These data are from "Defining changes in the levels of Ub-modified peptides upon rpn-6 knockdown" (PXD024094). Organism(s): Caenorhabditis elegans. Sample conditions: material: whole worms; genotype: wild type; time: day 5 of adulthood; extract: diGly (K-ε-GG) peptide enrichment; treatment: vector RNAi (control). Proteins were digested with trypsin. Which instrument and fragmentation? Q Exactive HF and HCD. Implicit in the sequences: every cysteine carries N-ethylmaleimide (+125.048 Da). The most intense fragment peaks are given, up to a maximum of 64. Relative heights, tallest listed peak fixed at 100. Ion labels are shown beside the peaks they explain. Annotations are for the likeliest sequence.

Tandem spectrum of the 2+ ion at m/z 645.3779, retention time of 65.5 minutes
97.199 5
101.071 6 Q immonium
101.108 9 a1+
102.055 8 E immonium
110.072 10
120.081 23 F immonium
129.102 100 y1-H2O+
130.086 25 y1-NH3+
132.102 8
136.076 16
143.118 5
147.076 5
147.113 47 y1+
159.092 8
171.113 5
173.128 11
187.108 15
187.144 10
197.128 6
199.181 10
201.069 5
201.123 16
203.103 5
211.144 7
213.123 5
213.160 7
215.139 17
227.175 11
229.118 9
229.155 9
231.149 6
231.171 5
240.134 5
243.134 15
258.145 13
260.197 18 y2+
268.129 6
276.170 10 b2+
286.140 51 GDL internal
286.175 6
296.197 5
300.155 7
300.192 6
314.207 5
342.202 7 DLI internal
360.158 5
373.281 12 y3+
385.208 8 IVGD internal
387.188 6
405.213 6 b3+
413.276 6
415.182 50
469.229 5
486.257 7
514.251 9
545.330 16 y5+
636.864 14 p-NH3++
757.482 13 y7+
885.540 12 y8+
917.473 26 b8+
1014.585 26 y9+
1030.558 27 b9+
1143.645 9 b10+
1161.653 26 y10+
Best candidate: KFEQIVGDLIK, firm
Molecular formula: C60H100N14O17 | Calculated monoisotopic mass: 1288.7391 Da | Error: +1.7 ppm | Cleavages seen: 8 of 10 | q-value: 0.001 | Order not shown by the fragments: I5-V6, G7-D8